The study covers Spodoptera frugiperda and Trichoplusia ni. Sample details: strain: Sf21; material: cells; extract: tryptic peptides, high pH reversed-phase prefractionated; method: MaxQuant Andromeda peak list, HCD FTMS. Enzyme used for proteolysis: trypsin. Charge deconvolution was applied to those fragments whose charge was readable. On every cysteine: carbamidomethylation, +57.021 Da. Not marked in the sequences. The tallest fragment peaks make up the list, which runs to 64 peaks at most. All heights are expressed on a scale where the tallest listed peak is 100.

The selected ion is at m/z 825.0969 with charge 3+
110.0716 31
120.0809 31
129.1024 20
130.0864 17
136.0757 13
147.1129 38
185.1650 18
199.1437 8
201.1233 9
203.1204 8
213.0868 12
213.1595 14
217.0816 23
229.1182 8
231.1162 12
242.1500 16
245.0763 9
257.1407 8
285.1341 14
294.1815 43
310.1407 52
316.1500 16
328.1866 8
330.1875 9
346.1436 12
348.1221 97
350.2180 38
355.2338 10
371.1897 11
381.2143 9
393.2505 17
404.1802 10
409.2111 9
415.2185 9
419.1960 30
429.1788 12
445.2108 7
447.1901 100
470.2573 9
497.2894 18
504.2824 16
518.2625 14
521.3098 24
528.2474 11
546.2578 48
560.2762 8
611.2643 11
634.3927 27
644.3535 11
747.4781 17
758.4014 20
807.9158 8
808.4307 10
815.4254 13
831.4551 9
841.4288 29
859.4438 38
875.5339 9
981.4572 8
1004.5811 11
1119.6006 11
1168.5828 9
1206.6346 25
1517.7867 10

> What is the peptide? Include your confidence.
#1 VLHFFNTPPDVSDEQLLQVFK | 0.99

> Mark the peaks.
147.1129 = y1, 294.1815 = y2, 393.2505 = y3, 521.3098 = y4, 634.3927 = y5, 747.4781 = y6, 875.5339 = y7, 1004.5811 = y8, 1119.6006 = y9, 1206.6346 = y10, 1517.7867 = y13, 807.9158 = y14^2, 213.1595 = b2, 350.2180 = b3, 497.2894 = b4, 644.3535 = b5, 758.4014 = b6, 859.4438 = b7, 1168.5828 = b10, 129.1024 = y1-H2O, 130.0864 = y1-NH3, 504.2824 = y4-NH3, 371.1897 = b6-NH3^2, 841.4288 = b7-H2O, 185.1650 = a2, 831.4551 = a7, 213.0868 = int. PD, 217.0816 = int. DE-CO, 242.1500 = int. QL, 245.0763 = int. DE, 257.1407 = int. HF-CO, 285.1341 = int. HF, 310.1407 = int. PPD, 355.2338 = int. QLL, 409.2111 = int. PPDV, 611.2643 = int. PPDVSD, 110.0716 = immonium H, 120.0809 = immonium F

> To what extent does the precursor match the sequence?
Referenced to the computed m/z of 825.0969, the error is 0.0 ppm.

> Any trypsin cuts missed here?
Missed cleavages: none.

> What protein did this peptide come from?
Heterogeneous nuclear ribonucleoprotein L isoform X1 (LOC118276558, A0A9R0DZY2, Spodoptera frugiperda), residues 382 to 402 (other genes whose proteins hold it: 2).

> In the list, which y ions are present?
y1, y2, y3, y4, y5, y6, y7, y8, y9, y10, y13 and y14.